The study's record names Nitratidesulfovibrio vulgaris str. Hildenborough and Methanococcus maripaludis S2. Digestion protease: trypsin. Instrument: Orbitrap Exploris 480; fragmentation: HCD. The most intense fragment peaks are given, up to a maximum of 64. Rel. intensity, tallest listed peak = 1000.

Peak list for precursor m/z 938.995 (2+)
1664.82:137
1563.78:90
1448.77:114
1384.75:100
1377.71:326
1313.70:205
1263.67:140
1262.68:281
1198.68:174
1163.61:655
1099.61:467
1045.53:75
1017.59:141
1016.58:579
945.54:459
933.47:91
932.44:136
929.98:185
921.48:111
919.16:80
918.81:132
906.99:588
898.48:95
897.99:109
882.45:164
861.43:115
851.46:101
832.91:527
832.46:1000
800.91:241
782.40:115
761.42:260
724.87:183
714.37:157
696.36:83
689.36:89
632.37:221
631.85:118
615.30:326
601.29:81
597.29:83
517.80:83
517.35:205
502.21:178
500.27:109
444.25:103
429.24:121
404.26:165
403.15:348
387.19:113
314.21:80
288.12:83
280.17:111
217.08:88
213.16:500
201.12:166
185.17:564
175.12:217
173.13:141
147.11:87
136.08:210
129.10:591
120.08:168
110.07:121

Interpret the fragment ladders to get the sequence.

The precursor has m/z 938.995 and charge 2+, which gives a neutral mass of 1875.975 Da.

y ladder, starting at 19.018 for water plus a proton, read from the C-terminus:
y1 175.12: +156.10 = R
y3 404.26: +229.14 = a gap that could be K + T
y4 517.35: +113.09 = L/I
y5 632.37: +115.02 = D
y6 761.42: +129.05 = E
y7 832.46: +71.04 = A
y8 945.54: +113.08 = L/I
y9 1016.58: +71.04 = A
y10 1163.61: +147.03 = M(+15.99)
y11 1262.68: +99.07 = V
y12 1377.71: +115.03 = D
y 1563.78: +186.07 = a gap that could be W, or A + D, or E + G
y 1664.82: +101.04 = T
From the final y ion to the full peptide (MH+): 212.16 = a gap that could be L/I + V

For the b series, read from the N-terminus and start from a proton (1.007):
b2 213.16: +212.15 = a gap that could be L/I + V
b3 314.21: +101.05 = T
b4 429.24: +115.03 = D
b5 500.27: +71.03 = A
b6 615.30: +115.03 = D
b7 714.37: +99.07 = V
b9 932.44: +218.07 = a gap that could be A + M(+15.99), or M + S
b10 1045.53: +113.09 = L/I

Result: {212.15}TDADVM[+15.9949]ALAEDL{229.14}R, incomplete where a mass is shown. Each L may be isoleucine.

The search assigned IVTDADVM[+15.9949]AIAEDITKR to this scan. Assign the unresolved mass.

IV weighs 212.152, for the gap of 212.15.
TK weighs 229.143, for the gap of 229.14.
Its calculated mass is 1875.961 Da, and the precursor gives 1875.975.

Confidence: 99%
What each peak is:
m/z 832.46: y7
m/z 1163.61: y10
m/z 906.99: precursor-CH4SO²⁺
m/z 1016.58: y9
m/z 185.17: a2
m/z 832.91: y15²⁺
m/z 213.16: b2
m/z 1099.61: y10-CH4SO
m/z 945.54: y8
m/z 403.15: internal-TDAD
m/z 615.30: b6
m/z 1377.71: y12
m/z 1262.68: y11
m/z 761.42: y6
m/z 800.91: y15-CH4SO²⁺
m/z 632.37: y5
m/z 175.12: y1
m/z 517.35: y4
m/z 929.98: precursor-H2O²⁺
m/z 724.87: y13²⁺
m/z 1198.68: y11-CH4SO
m/z 201.12: internal-VT
m/z 404.26: y3
m/z 882.45: y16²⁺
m/z 714.37: b7
m/z 173.13: internal-VT-CO
m/z 1664.82: y15
m/z 932.44: b9
m/z 429.24: b4
m/z 631.85: y11²⁺
m/z 782.40: y14²⁺
m/z 1448.77: y13
m/z 387.19: internal-VTDA
m/z 500.27: b5
m/z 1384.75: y13-CH4SO
m/z 1563.78: y14
m/z 689.36: y12²⁺
m/z 217.08: internal-TD
m/z 696.36: b7-H2O
m/z 597.29: b6-H2O
m/z 288.12: internal-TDA
m/z 314.21: b3
m/z 1045.53: b10